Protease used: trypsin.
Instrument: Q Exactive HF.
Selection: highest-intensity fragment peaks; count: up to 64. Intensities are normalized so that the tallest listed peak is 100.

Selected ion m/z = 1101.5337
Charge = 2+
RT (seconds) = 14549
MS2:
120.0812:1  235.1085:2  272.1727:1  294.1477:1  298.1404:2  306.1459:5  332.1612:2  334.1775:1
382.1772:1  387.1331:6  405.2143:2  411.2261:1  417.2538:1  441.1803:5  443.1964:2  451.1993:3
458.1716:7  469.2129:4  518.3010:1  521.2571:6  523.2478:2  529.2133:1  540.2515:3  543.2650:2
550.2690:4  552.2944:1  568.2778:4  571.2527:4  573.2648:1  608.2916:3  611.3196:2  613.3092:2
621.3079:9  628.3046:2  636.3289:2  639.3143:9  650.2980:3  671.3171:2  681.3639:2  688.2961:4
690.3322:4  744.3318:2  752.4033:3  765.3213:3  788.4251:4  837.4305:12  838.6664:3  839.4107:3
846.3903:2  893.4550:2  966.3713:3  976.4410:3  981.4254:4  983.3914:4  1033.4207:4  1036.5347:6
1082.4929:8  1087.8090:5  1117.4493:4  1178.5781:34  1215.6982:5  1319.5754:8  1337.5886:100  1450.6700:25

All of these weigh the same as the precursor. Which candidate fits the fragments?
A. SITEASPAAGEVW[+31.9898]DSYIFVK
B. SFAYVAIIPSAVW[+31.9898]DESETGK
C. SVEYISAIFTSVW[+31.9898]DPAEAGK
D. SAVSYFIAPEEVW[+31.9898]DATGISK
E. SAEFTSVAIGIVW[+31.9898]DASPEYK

Final answer: B, SFAYVAIIPSAVW[+31.9898]DESETGK.

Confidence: 0.90
Assigned peaks: immonium F = 120.0812 | b2 = 235.1085 | b3 = 306.1459 | internal AYV = 334.1775 | internal FAY = 382.1772 | internal AYVA = 405.2143 | b4-H2O = 451.1993 | b4 = 469.2129 | y5 = 521.2571 | b5-H2O = 550.2690 | b5 = 568.2778 | internal PSAVW[+31.9898] = 573.2648 | a6 = 611.3196 | b6-H2O = 621.3079 | b6 = 639.3143 | y6 = 650.2980 | internal PSAVW[+31.9898]D = 688.2961 | b7 = 752.4033 | y7 = 765.3213 | y8-NH3 = 966.3713 | y8 = 983.3914 | y12-H2O = 1319.5754 | y12 = 1337.5886 | y13 = 1450.6700